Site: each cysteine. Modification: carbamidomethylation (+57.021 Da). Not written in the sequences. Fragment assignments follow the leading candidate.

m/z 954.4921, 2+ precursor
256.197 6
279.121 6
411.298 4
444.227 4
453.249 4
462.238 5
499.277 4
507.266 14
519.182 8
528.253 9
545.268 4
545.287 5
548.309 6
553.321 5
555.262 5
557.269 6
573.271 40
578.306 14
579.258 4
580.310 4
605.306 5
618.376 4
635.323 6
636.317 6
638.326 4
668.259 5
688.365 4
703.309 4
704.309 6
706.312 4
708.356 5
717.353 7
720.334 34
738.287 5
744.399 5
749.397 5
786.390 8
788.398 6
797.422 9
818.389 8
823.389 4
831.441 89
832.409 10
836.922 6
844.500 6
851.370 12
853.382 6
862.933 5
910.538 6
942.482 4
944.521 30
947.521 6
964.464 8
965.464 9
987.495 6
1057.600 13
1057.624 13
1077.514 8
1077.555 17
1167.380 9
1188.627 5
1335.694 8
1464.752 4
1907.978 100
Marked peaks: y7 944.521 | y8 +L 1057.600 | y11 +DEY 1464.752 | b8 851.370 | b9 +L 964.464 | precursor 1907.978 | b9 M+1 965.464
Best hit: LSVSGDEYLEQRKDIR
Match confidence: 60%
Also possible: other - 40%
Precursor neutral mass: 1906.970 Da

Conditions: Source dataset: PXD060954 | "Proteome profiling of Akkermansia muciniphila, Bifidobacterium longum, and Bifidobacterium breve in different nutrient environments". Species of origin: Akkermansia muciniphila ATCC BAA-835. Experimental condition: strain: ATCC BAA-835; treatment: monoculture; medium: BHI base medium; material: cell pellet; time: 24 h. The protease here was trypsin. Source instrument: timsTOF Pro.